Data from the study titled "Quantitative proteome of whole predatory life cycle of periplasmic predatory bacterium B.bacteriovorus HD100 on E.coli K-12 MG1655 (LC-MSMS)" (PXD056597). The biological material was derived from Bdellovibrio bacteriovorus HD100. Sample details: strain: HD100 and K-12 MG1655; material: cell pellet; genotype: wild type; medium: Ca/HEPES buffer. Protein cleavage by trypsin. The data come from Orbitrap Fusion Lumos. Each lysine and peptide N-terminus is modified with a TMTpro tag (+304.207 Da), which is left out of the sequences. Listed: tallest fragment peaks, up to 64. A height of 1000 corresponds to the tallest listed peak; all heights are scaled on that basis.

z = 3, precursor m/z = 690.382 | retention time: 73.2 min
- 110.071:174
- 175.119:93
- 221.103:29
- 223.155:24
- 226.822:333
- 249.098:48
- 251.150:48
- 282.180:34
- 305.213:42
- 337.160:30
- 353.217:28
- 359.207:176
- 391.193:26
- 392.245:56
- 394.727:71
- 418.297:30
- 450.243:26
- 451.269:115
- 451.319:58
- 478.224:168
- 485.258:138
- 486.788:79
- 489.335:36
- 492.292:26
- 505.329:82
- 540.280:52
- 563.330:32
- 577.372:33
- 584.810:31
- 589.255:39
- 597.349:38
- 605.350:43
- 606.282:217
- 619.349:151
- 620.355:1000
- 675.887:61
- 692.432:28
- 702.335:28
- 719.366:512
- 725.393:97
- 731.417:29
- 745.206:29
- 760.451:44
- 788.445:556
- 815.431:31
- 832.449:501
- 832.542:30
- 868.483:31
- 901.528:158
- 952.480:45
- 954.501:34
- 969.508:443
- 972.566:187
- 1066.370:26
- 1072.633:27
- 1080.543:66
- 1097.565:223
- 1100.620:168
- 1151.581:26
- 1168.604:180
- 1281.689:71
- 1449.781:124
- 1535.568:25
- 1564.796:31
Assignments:
y1	175.119
y3	391.193
y4	478.224
y5	606.282
y6	719.366
y7	832.449
y8	969.508
y8 2+	485.258
y9	1097.565
y10	1168.604
y10 2+	584.810
y11	1281.689
y13	1449.781
y13 2+	725.393
y14	1564.796
b1	392.245
b2	505.329
b3	620.355
b5	788.445
b6	901.528
b7	972.566
b8	1100.620
b9 2+	619.349
b10 2+	675.887
y5-NH3	589.255
y6-NH3	702.335
y7-NH3	815.431
y8-NH3	952.480
y9-NH3	1080.543
y9-H2O 2+	540.280
y10-NH3	1151.581
a5	760.451
a8	1072.633
int(HL-CO)	223.155
int(HL)	251.150
int(PAL)	282.180
int(AQH)	337.160
int(PALA)	353.217
int(LAQH)	450.243
int(QHLL)	492.292
immonium H	110.071
tag ion	305.213
Leading candidate: SLDPALAQHLLQSSER [firm, 99%]
Theoretical neutral mass: 2068.1238 Da; Bond coverage: 13 of 15; Protein: Putative cAMP-dependent protein kinase (Bd1502, Q6MMX0); Residues: 169-184; Observed mass: 2068.124 Da; Residues whose order the peaks leave open: P4-A5, S14-E15